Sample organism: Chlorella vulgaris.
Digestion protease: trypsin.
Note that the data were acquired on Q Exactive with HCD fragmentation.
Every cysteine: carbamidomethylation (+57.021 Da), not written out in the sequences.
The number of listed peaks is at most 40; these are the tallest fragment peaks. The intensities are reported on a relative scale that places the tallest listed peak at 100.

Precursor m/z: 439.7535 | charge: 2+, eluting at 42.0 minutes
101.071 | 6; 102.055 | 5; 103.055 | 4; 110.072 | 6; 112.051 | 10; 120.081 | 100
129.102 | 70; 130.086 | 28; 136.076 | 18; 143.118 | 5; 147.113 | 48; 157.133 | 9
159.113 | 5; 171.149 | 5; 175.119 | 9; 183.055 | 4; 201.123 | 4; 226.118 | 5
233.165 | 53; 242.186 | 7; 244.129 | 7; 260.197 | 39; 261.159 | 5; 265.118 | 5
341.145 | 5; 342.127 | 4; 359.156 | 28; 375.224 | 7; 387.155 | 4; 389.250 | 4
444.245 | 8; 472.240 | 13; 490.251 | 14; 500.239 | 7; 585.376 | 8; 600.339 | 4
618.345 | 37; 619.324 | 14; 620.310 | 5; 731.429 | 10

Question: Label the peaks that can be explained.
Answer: 147.11 is y1 +K | 260.20 is y2 +I | 375.22 is y3 +D | 490.25 is y4 +D | 618.35 is y5 +K | 731.43 is y6 +I | 261.16 is b2 +FI | 389.25 is b3 +K | 129.10 is y1-H2O | 130.09 is y1-NH3 | 242.19 is y2-H2O | 472.24 is y4-H2O | 600.34 is y5-H2O | 244.13 is b4-NH3²⁺ | 233.17 is a2 | 359.16 is KDD internal | 120.08 is immonium F

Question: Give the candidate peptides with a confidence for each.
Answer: FIKDDIK (almost certain, 99%)